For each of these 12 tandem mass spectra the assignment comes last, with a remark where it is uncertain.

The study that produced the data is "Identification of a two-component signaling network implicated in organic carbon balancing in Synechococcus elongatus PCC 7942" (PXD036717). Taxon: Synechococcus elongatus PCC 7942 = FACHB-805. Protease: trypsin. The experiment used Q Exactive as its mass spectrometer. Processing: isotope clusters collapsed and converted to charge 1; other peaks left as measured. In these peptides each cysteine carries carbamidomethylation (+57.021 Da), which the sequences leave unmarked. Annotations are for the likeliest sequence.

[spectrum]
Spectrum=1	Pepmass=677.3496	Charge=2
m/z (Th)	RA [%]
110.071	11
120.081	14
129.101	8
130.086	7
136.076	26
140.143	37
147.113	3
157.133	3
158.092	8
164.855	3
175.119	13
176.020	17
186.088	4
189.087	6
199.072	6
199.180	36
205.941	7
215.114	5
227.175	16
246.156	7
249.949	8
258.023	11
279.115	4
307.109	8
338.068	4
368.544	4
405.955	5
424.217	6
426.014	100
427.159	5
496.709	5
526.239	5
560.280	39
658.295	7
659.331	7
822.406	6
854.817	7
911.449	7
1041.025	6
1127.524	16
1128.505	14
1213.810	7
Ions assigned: 129.101 (y1-H2O), 130.086 (y1-NH3), 136.076 (imm Y), 147.113 (y1), 199.180 (a2), 227.175 (b2), 424.217 (y4), 911.449 (y9), 1127.524 (y11)
Assignment: LLSESTGELGGYK
Est. probability: 0.75
Other contenders: none
Precursor neutral mass: 1352.685 Da

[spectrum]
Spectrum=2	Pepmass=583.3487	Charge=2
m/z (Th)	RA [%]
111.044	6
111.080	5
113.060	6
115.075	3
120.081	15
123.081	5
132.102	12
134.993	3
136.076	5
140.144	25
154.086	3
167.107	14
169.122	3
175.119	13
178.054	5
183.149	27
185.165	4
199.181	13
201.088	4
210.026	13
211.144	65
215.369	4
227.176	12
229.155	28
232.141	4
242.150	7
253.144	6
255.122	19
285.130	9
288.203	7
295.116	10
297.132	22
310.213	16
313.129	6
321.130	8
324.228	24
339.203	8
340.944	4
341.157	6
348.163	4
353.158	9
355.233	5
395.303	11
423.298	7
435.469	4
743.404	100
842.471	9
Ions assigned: 175.119 (y1), 183.149 (a2), 201.088 (int AE), 211.144 (b2), 288.203 (y2), 310.213 (int PLV), 324.228 (b3), 395.303 (a4), 423.298 (b4), 743.404 (y7), 842.471 (y8)
Assignment: LPLVPASAEIR
Est. probability: 0.55
Other contenders: none
Precursor neutral mass: 1164.683 Da

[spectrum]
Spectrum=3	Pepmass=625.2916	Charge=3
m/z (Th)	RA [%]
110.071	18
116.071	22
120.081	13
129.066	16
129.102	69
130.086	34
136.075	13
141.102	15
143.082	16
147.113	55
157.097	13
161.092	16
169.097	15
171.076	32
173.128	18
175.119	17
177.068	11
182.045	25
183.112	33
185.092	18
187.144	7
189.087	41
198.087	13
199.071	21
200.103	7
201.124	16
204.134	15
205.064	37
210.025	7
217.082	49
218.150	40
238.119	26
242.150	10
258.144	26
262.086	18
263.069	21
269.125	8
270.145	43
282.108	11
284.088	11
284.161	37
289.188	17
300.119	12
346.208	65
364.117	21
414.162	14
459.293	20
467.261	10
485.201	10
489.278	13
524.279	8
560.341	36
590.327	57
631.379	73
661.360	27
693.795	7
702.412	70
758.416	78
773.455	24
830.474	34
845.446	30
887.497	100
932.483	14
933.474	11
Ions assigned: none made
Assignment: no peptide assigned
Precursor neutral mass: 1872.853 Da

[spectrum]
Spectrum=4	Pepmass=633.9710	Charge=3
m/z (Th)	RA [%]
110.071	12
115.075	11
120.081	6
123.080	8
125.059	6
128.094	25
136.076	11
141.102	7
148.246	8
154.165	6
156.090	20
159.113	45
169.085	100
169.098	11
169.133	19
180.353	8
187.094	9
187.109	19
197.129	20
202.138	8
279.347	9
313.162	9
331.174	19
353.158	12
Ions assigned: none made
Assignment: unknown
Precursor neutral mass: 1898.891 Da

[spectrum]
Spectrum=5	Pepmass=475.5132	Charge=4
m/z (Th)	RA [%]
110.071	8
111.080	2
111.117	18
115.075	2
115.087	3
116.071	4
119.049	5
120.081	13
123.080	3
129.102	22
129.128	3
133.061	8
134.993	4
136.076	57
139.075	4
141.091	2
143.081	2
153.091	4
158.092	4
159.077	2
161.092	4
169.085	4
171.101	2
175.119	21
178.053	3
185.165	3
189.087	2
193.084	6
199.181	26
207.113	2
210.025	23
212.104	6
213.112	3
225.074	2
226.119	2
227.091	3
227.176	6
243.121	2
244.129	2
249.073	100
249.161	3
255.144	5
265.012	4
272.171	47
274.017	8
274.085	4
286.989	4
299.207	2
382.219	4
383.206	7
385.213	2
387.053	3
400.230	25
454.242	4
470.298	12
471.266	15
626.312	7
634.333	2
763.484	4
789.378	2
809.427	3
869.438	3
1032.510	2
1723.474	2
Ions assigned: none made
Assignment: none found
Precursor neutral mass: 1898.024 Da

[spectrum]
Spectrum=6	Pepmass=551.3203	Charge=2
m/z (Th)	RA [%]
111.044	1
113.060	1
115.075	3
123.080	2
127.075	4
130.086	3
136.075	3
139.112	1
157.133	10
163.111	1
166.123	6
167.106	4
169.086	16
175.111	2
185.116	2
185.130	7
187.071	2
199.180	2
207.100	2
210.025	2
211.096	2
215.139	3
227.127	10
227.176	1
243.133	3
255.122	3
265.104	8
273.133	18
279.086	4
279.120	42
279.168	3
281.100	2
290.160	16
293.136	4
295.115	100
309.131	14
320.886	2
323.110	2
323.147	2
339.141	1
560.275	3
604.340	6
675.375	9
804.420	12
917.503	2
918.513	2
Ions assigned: 157.133 (a2), 185.130 (b2), 604.340 (y6), 675.375 (y7), 804.420 (y8), 917.503 (y9), 918.513 (y9 isotope)
Assignment: ALIEAGASTLR
Est. probability: 0.50
Other contenders: none
Precursor neutral mass: 1100.626 Da

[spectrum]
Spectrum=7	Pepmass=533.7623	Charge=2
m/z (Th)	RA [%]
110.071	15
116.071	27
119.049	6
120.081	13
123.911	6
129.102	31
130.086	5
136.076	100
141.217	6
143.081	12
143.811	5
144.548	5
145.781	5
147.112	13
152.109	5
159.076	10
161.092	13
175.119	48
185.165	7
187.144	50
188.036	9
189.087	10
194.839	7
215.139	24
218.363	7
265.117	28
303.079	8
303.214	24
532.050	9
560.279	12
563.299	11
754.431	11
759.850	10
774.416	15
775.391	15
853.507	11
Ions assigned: none made
Assignment: no reliable match
Precursor neutral mass: 1065.510 Da

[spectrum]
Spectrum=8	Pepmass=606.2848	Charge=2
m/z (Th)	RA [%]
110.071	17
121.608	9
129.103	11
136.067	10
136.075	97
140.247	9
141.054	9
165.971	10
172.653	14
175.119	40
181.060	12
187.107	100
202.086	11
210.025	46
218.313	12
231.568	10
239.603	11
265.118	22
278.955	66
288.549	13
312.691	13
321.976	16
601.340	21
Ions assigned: none made
Assignment: no confident match
Precursor neutral mass: 1210.555 Da

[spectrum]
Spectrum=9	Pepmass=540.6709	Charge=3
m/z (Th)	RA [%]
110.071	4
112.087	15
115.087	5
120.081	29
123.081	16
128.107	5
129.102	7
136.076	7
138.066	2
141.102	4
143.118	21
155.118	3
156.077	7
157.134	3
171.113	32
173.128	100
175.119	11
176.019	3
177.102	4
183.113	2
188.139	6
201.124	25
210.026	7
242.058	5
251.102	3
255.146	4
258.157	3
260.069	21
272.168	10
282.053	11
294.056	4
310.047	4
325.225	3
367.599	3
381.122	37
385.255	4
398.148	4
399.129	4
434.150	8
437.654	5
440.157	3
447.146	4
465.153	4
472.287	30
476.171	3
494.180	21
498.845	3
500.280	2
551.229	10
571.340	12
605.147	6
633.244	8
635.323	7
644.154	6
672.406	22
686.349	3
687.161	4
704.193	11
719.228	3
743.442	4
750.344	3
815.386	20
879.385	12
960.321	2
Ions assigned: none made
Assignment: not identified
Precursor neutral mass: 1618.991 Da

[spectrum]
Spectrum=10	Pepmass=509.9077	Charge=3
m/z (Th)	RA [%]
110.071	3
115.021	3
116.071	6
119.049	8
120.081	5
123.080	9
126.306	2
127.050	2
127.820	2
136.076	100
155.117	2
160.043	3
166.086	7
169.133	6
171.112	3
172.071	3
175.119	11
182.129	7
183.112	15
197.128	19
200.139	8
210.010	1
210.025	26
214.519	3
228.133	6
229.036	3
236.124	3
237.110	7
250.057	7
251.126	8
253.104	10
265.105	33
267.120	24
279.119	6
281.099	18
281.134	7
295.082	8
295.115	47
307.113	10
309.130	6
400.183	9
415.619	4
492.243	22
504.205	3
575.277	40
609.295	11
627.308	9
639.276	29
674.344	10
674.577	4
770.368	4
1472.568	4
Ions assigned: 136.076 (imm Y), 175.119 (y1), 200.139 (a2), 228.133 (b2), 400.183 (int LGND), 492.243 (y4), 575.277 (y5-CH4SO), 609.295 (b6-H2O), 627.308 (b6), 639.276 (y5), 674.344 (y6-CH4SO)
Assignment: QVLGNDYVM[Oxidation]STER
Est. probability: 0.90
Other contenders: none
Mass error: -1.5 ppm
Share of listed intensity explained: 42%
Bond coverage: 5 of 12
From protein: Phycobilisome rod linker polypeptide (Synpcc7942_1049, Q31PE0)
Position in protein: 42-54
Precursor neutral mass: 1526.701 Da

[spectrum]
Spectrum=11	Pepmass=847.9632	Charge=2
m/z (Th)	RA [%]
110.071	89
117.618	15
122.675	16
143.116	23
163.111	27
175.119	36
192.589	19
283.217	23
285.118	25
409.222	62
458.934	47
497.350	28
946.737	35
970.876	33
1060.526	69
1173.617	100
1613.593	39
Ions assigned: 110.071 (imm H), 143.116 (a2), 175.119 (y1), 409.222 (b4), 1060.526 (y11), 1173.617 (y12)
Assignment: AVTHLIADGVTASNLGR
Est. probability: 0.90
Other contenders: none
Mass error: +0.4 ppm
Share of listed intensity explained: 55%
Bond coverage: 4 of 16
Precursor neutral mass: 1693.912 Da

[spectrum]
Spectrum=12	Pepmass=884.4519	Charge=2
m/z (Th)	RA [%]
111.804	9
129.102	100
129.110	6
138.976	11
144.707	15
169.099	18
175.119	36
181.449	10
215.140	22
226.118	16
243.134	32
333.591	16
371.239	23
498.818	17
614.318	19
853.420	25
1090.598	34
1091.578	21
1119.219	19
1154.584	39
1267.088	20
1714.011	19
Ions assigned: 175.119 (y1), 215.140 (a2), 243.134 (b2), 371.239 (y3-CH4SO), 614.318 (b6), 853.420 (y7), 1154.584 (y10)
Assignment: LEGDKASTLGFVDLM[Oxidation]R
Est. probability: 0.90
Other contenders: none
Mass error: +1.1 ppm
Share of listed intensity explained: 37%
Bond coverage: 4 of 15
From protein: Ribulose bisphosphate carboxylase large chain (cbbL, Q31NB3)
Position in protein: 332-347
Precursor neutral mass: 1766.889 Da